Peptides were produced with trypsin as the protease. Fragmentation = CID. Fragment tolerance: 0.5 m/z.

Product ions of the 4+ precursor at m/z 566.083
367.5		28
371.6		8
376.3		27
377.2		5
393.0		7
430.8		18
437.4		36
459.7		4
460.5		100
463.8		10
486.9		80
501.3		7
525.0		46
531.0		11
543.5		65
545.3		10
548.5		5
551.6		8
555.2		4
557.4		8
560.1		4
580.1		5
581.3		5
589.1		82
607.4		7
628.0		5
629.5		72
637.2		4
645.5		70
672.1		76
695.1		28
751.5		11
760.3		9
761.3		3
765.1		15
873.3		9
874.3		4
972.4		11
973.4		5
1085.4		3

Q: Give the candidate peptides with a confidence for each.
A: [TMT6plex]-DAESQLVLQEWK[TMT6plex]K[TMT6plex]
Certainty: very strong, 99%

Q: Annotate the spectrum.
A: 376.3 y1+ | 367.5 y2++ | 460.5 y3++ | 525.0 y4++ | 589.1 y5++ | 645.5 y6++ | 430.8 y6+++ | 695.1 y7++ | 463.8 y7+++ | 751.5 y8++ | 501.3 y8+++ | 545.3 b3+ | 760.3 b5+ | 873.3 b6+ | 437.4 b6++ | 972.4 b7+ | 486.9 b7++ | 1085.4 b8+ | 543.5 b8++ | 607.4 b9++ | 672.1 b10++ | 765.1 b11++ | 377.2 y1+ iso1 | 761.3 b5+ iso1 | 874.3 b6+ iso1 | 973.4 b7+ iso1

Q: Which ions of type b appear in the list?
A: b3, b5, b6, b7, b8, b9, b10 and b11.